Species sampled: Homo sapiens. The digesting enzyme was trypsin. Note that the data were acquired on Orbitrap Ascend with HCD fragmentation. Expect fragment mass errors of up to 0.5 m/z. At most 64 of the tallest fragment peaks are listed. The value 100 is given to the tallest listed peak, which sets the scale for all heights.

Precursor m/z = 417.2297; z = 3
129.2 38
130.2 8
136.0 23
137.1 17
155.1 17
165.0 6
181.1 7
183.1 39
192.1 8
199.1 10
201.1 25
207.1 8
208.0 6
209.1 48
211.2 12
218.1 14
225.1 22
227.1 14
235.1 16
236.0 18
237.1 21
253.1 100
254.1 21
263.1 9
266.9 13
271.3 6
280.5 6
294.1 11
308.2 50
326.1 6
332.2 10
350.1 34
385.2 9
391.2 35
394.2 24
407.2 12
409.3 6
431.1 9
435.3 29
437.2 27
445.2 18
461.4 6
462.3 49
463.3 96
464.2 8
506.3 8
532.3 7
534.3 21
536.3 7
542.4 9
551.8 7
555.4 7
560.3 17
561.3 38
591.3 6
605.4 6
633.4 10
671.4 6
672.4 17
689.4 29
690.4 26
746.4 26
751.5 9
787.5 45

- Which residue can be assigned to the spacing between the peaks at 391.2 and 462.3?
  The gap is 71.1, which matches alanine (A), residue mass 71.0.

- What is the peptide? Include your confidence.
  DHPLPEVAHVK[Label:13C(6)15N(2)]
Estimated probability: 99%
Alternatives: none found

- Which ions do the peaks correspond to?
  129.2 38 unassigned
130.2 8 unassigned
136.0 23 unassigned
137.1 17 unassigned
155.1 17 y1+
165.0 6 unassigned
181.1 7 unassigned
183.1 39 unassigned
192.1 8 unassigned
199.1 10 unassigned
201.1 25 unassigned
207.1 8 unassigned
208.0 6 unassigned
209.1 48 unassigned
211.2 12 unassigned
218.1 14 unassigned
225.1 22 a2+
227.1 14 unassigned
235.1 16 b2-H2O+
236.0 18 unassigned
237.1 21 unassigned
253.1 100 b2+
254.1 21 unassigned
263.1 9 unassigned
266.9 13 unassigned
271.3 6 unassigned
280.5 6 unassigned
294.1 11 unassigned
308.2 50 unassigned
326.1 6 unassigned
332.2 10 b3-H2O+
350.1 34 b3+
385.2 9 unassigned
391.2 35 y3+
394.2 24 y7++
407.2 12 unassigned
409.3 6 unassigned
431.1 9 unassigned
435.3 29 a4+
437.2 27 unassigned
445.2 18 b4-H2O+ or y4-NH3+
461.4 6 unassigned
462.3 49 y4+
463.3 96 b4+
464.2 8 b4+ isotope
506.3 8 unassigned
532.3 7 unassigned
534.3 21 unassigned
536.3 7 unassigned
542.4 9 unassigned
551.8 7 unassigned
555.4 7 unassigned
560.3 17 b5+
561.3 38 y5+
591.3 6 unassigned
605.4 6 unassigned
633.4 10 unassigned
671.4 6 b6-H2O+
672.4 17 y6-H2O+
689.4 29 b6+
690.4 26 unassigned
746.4 26 unassigned
751.5 9 unassigned
787.5 45 y7+

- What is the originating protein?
  Cytochrome c oxidase subunit 4 isoform 1, mitochondrial (COX4I1, P13073), residues 43 to 53.

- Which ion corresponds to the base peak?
  Peak at m/z 253.1, assigned b2+: the first 2 residues (DH), charge 1+.

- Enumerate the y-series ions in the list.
  y1, y3, y4, y5 and y7.

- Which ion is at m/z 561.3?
  m/z: 561.3 | Ion: y5+ | Description: the last 5 residues (VAHVK), charge 1+